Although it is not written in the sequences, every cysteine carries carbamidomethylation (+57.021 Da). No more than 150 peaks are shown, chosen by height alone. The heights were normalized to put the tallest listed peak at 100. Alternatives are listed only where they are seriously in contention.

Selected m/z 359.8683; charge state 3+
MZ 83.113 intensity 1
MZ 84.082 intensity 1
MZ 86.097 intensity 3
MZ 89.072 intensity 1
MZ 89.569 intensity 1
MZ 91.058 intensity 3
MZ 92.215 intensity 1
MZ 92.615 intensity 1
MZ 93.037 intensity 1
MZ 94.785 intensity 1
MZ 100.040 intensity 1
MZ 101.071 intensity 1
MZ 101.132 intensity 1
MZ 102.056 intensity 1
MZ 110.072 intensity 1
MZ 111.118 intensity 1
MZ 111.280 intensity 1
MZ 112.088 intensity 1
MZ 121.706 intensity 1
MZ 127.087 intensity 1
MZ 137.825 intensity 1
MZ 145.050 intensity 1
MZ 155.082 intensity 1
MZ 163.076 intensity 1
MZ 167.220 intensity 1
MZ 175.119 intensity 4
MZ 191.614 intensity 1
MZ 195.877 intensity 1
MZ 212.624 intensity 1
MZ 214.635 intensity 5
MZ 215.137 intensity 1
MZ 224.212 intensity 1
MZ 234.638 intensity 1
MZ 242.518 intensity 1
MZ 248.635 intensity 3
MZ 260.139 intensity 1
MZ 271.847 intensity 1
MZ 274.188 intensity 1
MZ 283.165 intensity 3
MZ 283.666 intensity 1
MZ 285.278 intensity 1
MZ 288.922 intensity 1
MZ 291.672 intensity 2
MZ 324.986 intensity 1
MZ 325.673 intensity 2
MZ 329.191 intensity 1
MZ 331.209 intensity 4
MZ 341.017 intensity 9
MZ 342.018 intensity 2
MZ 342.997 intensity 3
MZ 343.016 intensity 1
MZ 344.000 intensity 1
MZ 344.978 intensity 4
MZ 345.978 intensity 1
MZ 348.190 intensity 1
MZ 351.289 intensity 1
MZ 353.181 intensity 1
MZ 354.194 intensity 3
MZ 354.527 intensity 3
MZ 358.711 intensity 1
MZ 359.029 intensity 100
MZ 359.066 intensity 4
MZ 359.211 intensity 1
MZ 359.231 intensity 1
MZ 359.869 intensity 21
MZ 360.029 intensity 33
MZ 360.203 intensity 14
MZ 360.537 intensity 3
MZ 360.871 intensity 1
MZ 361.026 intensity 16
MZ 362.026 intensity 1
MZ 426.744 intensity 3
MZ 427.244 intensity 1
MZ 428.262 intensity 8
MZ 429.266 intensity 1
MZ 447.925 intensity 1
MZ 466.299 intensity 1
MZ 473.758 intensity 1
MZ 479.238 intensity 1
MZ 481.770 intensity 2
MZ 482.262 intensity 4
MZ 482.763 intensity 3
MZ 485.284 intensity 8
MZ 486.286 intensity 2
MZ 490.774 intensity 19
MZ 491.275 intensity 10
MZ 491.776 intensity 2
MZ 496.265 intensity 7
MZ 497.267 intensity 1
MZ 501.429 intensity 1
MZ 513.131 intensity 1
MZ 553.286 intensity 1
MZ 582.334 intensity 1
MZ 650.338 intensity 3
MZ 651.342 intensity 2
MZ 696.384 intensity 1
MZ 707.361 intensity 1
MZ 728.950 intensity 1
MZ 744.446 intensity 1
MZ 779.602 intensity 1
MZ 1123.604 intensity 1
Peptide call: PQRGGPGPGVR - confident
Elemental formula: C45H76N18O13
Theoretical neutral mass: 1076.5839 Da
Mass error: -0.8 ppm
Share of listed intensity explained: 41%
Species: Homo sapiens
Measured neutral mass: 1076.583 Da
Peak labels: {"175.119": "y1", "274.188": "y2", "331.209": "y3", "428.262": "y4", "214.635": "y4++", "485.284": "y5", "582.334": "y6", "291.672": "y6++", "696.384": "y8", "426.744": "y9++", "490.774": "y10++", "191.614": "b3++", "496.265": "b5", "248.635": "b5++", "650.338": "b7", "325.673": "b7++", "482.262": "y10-NH3++", "479.238": "b5-NH3", "354.194": "precursor-NH3+++", "359.869": "precursor+++", "127.087": "GP-CO internal", "155.082": "GP internal", "101.071": "imm Q", "112.088": "imm R-NH3", "215.137": "y4++ isotope", "354.527": "precursor-NH3+++ isotope", "360.203": "precursor+++ isotope", "360.537": "precursor+++ 2nd isotope", "360.871": "precursor+++ 3rd isotope", "427.244": "y9++ isotope", "429.266": "y4 isotope", "482.763": "y10-NH3++ isotope", "486.286": "y5 isotope", "491.275": "y10++ isotope", "491.776": "y10++ 2nd isotope", "497.267": "b5 isotope", "651.342": "b7 isotope"}

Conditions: The sample analysed here came from Homo sapiens. The sample: strain: U2OS; material: cells; time: 2 h; extract: TiO2 phosphopeptide enrichment; method: SILAC; Q Exactive; fraction: TiO2 round 2, SCX fraction 04. The method of fragmentation was HCD.